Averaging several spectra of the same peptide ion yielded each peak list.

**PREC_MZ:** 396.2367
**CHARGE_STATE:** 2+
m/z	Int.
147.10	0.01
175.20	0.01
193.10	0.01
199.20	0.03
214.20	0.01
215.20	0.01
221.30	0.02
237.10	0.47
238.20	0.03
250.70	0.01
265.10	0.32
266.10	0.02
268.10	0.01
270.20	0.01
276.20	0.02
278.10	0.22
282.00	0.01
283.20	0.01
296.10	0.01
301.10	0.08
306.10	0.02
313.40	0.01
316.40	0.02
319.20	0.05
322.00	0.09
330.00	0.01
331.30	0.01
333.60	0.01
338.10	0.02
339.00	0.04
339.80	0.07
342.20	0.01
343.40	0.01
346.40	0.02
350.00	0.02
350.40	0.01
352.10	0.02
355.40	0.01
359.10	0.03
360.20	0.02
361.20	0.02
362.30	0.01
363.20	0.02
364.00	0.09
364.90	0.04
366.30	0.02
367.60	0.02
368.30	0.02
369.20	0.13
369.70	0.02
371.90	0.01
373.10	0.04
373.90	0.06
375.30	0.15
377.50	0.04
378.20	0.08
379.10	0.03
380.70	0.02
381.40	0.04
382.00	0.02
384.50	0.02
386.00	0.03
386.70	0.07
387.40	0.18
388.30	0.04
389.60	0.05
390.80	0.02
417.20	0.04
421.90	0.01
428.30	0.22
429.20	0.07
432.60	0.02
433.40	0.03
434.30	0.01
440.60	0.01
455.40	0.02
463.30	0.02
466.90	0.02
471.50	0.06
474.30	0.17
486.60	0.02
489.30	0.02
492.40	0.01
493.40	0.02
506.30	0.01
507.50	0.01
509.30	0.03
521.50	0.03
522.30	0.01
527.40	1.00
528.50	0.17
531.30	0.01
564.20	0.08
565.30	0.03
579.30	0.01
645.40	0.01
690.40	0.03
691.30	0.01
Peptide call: TYVPALK
Conf.: 0.90
Lower-ranked matches: none
Modifications: none | Chemical formula: C38H62N8O10 | Share of listed intensity explained: 47% | Cleavages seen: 3 of 6 | Protein: L-2-aminoadipate reductase (lys1, P40976)
Peak identities: 237.10 = a(2)+, 265.10 = b(2)+, 364.00 = b(3)+, 387.40 = p-H2O++, 428.30 = y(4)+, 429.20 = y(4)+ isotope, 527.40 = y(5)+, 528.50 = y(5)+ isotope, 690.40 = y(6)+, 691.30 = y(6)+ isotope

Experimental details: Source species: Schizosaccharomyces pombe. Which fragmentation method? CID. Fragments were measured at unit resolution, so match them within 0.5 m/z.